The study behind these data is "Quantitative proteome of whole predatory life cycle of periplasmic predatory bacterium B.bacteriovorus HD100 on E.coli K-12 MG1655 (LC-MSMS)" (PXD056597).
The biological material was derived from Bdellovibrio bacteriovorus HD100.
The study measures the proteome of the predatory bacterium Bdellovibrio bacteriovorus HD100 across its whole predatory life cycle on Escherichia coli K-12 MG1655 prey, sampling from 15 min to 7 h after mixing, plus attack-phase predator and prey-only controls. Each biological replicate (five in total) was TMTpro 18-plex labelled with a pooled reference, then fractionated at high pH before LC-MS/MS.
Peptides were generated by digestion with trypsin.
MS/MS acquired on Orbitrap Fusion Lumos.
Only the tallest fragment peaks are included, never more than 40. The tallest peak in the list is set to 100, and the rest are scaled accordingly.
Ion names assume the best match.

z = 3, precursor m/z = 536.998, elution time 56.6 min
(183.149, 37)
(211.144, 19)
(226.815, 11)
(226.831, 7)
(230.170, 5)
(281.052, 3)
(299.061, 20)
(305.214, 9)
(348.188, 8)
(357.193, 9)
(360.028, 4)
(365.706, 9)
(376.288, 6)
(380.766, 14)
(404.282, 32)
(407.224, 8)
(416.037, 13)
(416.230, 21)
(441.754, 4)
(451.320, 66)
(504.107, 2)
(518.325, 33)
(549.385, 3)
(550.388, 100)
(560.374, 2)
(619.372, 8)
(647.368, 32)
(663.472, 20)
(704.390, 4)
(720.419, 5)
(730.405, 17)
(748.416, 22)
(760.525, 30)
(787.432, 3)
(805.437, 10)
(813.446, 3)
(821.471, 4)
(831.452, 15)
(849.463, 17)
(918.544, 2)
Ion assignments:
550.388,y2
451.320,y1
183.149,int(PI-CO)
518.325,b2
404.282,b1
647.368,b3
760.525,y4
748.416,b4
663.472,y3
211.144,int(PI)
730.405,b4-H2O
849.463,b5
831.452,b5-H2O
380.766,y4(2+)
305.214,tag ion
619.372,a3
376.288,a1
720.419,a4
821.471,a5
Potential peptides:
- (tmtpro)-VNETTPIVK(tmtpro) - 99%
Chemical formula: C60[13C]14H127N13[15N]4O21 | Theoretical neutral mass: 1607.9744 Da | Share of listed intensity explained: 76% | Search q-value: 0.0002 | Protein match: Survival protein SurA (surA, Q6MRQ7) | Protein's organism: Bdellovibrio bacteriovorus | Order not shown by the fragments: none